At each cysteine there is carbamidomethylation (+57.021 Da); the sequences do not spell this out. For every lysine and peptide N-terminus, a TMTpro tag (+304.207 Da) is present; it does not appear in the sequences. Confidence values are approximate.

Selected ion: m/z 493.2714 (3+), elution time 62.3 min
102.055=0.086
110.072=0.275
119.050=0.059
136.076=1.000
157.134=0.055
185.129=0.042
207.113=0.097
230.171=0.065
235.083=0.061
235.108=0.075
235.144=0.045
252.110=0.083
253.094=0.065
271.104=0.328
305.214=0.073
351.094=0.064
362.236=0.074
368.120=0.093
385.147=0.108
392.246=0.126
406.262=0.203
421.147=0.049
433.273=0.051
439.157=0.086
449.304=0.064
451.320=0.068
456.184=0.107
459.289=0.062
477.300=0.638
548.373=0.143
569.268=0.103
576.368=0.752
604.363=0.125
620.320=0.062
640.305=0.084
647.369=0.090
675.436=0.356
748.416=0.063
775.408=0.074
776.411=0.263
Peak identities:
271.104: y2
385.147: y3
456.184: y4
569.268: y5
640.305: y6
406.262: b1
477.300: b2
576.368: b3
675.436: b4
253.094: y2-H2O
368.120: y3-NH3
439.157: y4-NH3
459.289: b2-H2O
449.304: a2
548.373: a3
157.134: internal AL-CO
185.129: internal AL
207.113: internal YA-CO
235.108: internal YA
252.110: internal NH
110.072: imm. H
136.076: imm. Y
305.214: tag ion
Possible identities:
  TAVVYALANHD 0.99
Modified residues: only the fixed ones
Formula: C60[13C]7H105N15[15N]2O20
Theoretical neutral mass: 1476.7897 Da
Observed mass: 1476.792 Da

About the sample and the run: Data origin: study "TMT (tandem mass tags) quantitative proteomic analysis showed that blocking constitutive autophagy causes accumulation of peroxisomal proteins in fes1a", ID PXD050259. The sample analysed here came from Arabidopsis thaliana. Sample details: material: seedlings; medium: MS solid medium. Digestion: trypsin. The fragmentation method was HCD, and the measurements were made on Q Exactive HF.